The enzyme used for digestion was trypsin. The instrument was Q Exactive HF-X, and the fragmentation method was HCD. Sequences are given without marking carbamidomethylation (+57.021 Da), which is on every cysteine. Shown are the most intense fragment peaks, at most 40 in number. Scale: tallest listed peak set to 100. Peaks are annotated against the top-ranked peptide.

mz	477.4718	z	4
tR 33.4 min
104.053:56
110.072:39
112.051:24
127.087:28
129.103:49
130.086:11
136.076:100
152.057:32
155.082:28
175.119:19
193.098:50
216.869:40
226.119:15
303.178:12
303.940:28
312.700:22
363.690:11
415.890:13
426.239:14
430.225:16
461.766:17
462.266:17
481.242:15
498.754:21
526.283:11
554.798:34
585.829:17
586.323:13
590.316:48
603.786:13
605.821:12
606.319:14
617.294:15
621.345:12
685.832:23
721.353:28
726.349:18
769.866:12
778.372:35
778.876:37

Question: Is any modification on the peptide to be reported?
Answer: Nope.

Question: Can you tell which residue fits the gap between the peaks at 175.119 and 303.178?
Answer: The observed gap, 128.059, agrees with the residue mass of glutamine (Q), 128.059.

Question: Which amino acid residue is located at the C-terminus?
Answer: R, arginine.

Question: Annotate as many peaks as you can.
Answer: 175.119 -> y1 +R, 303.178 -> y2 +Q, 617.294 -> y5 +GQE, 430.225 -> y8^2+ +GGK, 498.754 -> y9^2+ +H, 605.821 -> y11^2+ +TL, 685.832 -> y12^2+ +C, 721.353 -> y13^2+ +A, 481.242 -> y13^3+, 778.372 -> y14^2+ +N, 769.866 -> y14-NH3^2+, 104.053 -> imm(M), 110.072 -> imm(H), 136.076 -> imm(Y), 606.319 -> y11^2+ isotope, 778.876 -> y14^2+ isotope

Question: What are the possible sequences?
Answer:
1. MGYNACTLHGGKGQEQR, probability 0.99

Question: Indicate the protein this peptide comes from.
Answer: Probable ATP-dependent RNA helicase DDX23 (Ddx23, D3Z0M9), residues 686 to 702.

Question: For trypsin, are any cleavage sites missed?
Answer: 1: after K12.

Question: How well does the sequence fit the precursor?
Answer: Calc. m/z 477.4716, error +0.4 ppm.